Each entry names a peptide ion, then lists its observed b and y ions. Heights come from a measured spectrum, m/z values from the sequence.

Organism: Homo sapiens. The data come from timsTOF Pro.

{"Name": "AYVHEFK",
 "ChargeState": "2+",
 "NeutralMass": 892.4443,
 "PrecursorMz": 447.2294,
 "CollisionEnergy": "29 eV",
 "ions": [[235.11, 33, "b2"], [294.18, 22, "y2"], [423.22, 47, "y3"], [471.24, 23, "b4"], [560.28, 68, "y4"], [600.28, 37, "b5"], [659.35, 53, "y5"], [747.35, 16, "b6"], [822.41, 100, "y6"]]}

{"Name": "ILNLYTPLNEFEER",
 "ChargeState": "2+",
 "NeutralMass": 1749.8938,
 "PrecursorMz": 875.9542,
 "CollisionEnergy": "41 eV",
 "ions": [[227.18, 36, "b2"], [341.22, 100, "b3"], [454.30, 32, "b4"], [580.27, 39, "y4"], [617.37, 37, "b5"], [709.32, 31, "y5"], [718.41, 19, "b6"], [823.36, 26, "y6"], [936.44, 22, "y7"], [1033.49, 67, "y8"], [1134.54, 20, "y9"], [1171.64, 33, "b10"], [1297.61, 7, "y10"], [1410.69, 28, "y11"]]}

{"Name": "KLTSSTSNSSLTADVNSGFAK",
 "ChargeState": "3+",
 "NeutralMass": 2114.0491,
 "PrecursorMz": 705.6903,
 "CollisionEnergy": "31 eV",
 "ions": [[410.21, 63, "b8++"], [454.73, 60, "y9++"], [497.25, 88, "b10++"], [605.31, 36, "y12++"], [623.31, 92, "y6"], [639.83, 73, "b13++"], [697.34, 65, "b14++"], [799.89, 74, "y16++"], [843.40, 52, "y17++"], [886.92, 72, "y18++"], [908.45, 72, "y9"], [984.98, 100, "b20++"]]}

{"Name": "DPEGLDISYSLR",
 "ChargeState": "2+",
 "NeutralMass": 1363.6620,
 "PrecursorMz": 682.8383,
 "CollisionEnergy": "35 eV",
 "ions": [[213.09, 17, "b2"], [288.20, 11, "y2"], [342.13, 29, "b3"], [375.24, 4, "y3"], [399.15, 28, "b4"], [512.24, 12, "b5"], [538.30, 24, "y4"], [625.33, 75, "y5"], [627.26, 18, "b6"], [738.41, 76, "y6"], [740.35, 8, "b7"], [827.38, 13, "b8"], [853.44, 95, "y7"], [966.53, 44, "y8"], [990.44, 13, "b9"], [1023.55, 100, "y9"], [1077.47, 9, "b10"], [1152.59, 24, "y10"], [1249.64, 5, "y11"]]}

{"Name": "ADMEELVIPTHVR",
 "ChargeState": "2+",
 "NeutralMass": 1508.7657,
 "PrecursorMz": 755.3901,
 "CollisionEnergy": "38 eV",
 "ions": [[411.25, 58, "y3"], [447.15, 56, "b4"], [512.29, 39, "y4"], [576.20, 38, "b5"], [609.35, 75, "y5"], [689.28, 21, "b6"], [722.43, 100, "y6"], [788.35, 34, "b7"], [821.50, 18, "y7"], [934.58, 43, "y8"], [1063.63, 43, "y9"], [1192.67, 5, "y10"], [1323.71, 14, "y11"]]}

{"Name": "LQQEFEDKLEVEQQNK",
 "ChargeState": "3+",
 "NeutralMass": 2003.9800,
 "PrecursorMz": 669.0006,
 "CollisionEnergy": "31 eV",
 "ions": [[389.21, 94, "y3"], [517.27, 61, "y4"], [558.31, 83, "y9++"], [646.32, 23, "y5"], [646.32, 8, "b5"], [745.38, 24, "y6"], [818.40, 96, "y13++"], [874.43, 84, "y7"], [882.43, 100, "y14++"], [946.46, 56, "y15++"], [987.51, 49, "y8"], [1230.63, 61, "y10"]]}

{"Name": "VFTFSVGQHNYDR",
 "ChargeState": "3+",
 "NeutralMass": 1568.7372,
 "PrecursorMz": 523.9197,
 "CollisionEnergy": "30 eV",
 "ions": [[453.21, 29, "y3"], [538.25, 34, "y9++"], [567.25, 42, "y4"], [611.78, 48, "y10++"], [662.31, 40, "y11++"], [704.31, 61, "y5"], [832.37, 18, "y6"], [889.39, 47, "y7"], [988.46, 100, "y8"], [1075.49, 27, "y9"], [1222.56, 20, "y10"]]}

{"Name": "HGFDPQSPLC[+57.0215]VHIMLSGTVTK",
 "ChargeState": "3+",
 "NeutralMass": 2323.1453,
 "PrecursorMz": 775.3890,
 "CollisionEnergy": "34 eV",
 "ions": [[457.18, 46, "b4"], [490.24, 61, "b9++"], [554.24, 47, "b5"], [592.33, 60, "y6"], [593.34, 58, "y11++"], [682.29, 46, "b6"], [688.31, 69, "b12++"], [705.41, 23, "y7"], [729.89, 61, "y13++"], [744.86, 53, "b13++"], [769.33, 52, "b7"], [821.94, 5, "y15++"], [836.45, 100, "y8"], [910.43, 32, "b16++"], [934.49, 67, "y17++"], [949.54, 55, "y9"], [989.47, 40, "b18++"], [992.01, 68, "y18++"], [1039.00, 33, "b19++"], [1065.54, 38, "y19++"], [1086.60, 46, "y10"], [1094.05, 43, "y20++"]]}

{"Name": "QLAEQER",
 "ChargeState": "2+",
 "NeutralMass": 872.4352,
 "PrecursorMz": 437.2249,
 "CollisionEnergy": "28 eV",
 "ions": [[313.19, 51, "b3"], [432.22, 41, "y3"], [561.26, 81, "y4"], [632.30, 100, "y5"], [745.38, 16, "y6"]]}

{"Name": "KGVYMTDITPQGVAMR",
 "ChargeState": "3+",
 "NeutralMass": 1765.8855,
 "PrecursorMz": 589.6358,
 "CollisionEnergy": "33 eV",
 "ions": [[306.16, 44, "y2"], [331.18, 67, "y6++"], [377.20, 24, "y3"], [379.70, 55, "y7++"], [448.26, 32, "b4"], [476.26, 26, "y4"], [533.29, 55, "y5"], [544.28, 26, "y10++"], [579.30, 43, "b5"], [646.32, 42, "b12++"], [661.35, 80, "y6"], [680.34, 70, "b6"], [758.40, 100, "y7"], [795.37, 38, "b7"], [908.45, 34, "b8"], [1009.50, 30, "b9"]]}

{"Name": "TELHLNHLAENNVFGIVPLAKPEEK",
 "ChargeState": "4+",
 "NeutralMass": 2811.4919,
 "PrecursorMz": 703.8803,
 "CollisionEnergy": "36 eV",
 "ions": [[276.16, 14, "y2"], [405.20, 14, "y3"], [407.74, 21, "y7++"], [423.22, 27, "b7++"], [456.26, 58, "y8++"], [479.76, 21, "b8++"], [481.24, 10, "b4"], [502.25, 52, "y4"], [505.80, 40, "y9++"], [579.80, 43, "b10++"], [590.85, 27, "y11++"], [594.32, 16, "b5"], [630.35, 15, "y5"], [636.82, 19, "b11++"], [664.38, 40, "y12++"], [693.84, 100, "b12++"], [701.38, 27, "y6"], [708.37, 18, "b6"], [743.38, 33, "b13++"], [814.47, 20, "y7"], [816.91, 26, "b14++"], [845.42, 31, "b15++"], [845.43, 27, "b7"], [901.96, 19, "b16++"], [911.52, 37, "y8"], [958.51, 14, "b8"], [1010.59, 14, "y9"], [1029.55, 15, "b9"], [1180.69, 15, "y11"], [1386.68, 21, "b12"]]}

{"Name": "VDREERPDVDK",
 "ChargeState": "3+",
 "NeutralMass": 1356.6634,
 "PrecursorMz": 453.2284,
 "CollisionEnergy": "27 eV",
 "ions": [[262.14, 21, "y2"], [476.24, 30, "y4"], [499.24, 100, "b8++"], [500.25, 56, "b4"], [548.77, 63, "b9++"], [573.29, 27, "y5"], [606.29, 46, "b10++"], [882.44, 31, "b7"], [997.47, 12, "b8"]]}

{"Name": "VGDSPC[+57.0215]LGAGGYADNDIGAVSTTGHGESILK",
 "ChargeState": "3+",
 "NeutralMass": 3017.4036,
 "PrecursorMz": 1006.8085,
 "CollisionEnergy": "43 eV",
 "ions": [[272.12, 54, "b3"], [456.21, 51, "b5"], [460.31, 86, "y4"], [565.30, 75, "y11++"], [614.83, 79, "y12++"], [616.24, 70, "b6"], [646.38, 56, "y6"], [650.35, 43, "y13++"], [678.86, 63, "y14++"], [729.32, 75, "b7"], [783.44, 45, "y7"], [786.35, 37, "b8"], [840.46, 7, "y8"], [849.94, 100, "y17++"], [857.38, 49, "b9"], [914.40, 33, "b10"], [941.51, 34, "y9"], [942.97, 88, "y19++"], [971.43, 29, "b11"], [1042.55, 35, "y10"], [1053.01, 71, "y21++"], [1081.52, 51, "y22++"], [1129.58, 68, "y11"], [1145.55, 76, "y24++"], [1187.02, 68, "b25++"], [1202.09, 97, "y25++"], [1205.53, 70, "b13"], [1299.69, 57, "y13"], [1320.55, 40, "b14"], [1330.63, 46, "y27++"], [1356.71, 35, "y14"], [1549.62, 52, "b16"]]}

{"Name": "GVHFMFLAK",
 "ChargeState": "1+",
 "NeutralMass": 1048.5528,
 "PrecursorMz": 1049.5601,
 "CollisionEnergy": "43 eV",
 "ions": [[331.23, 65, "y3"], [478.30, 100, "y4"], [572.26, 68, "b5"], [609.34, 25, "y5"], [719.33, 47, "b6"], [832.42, 20, "b7"]]}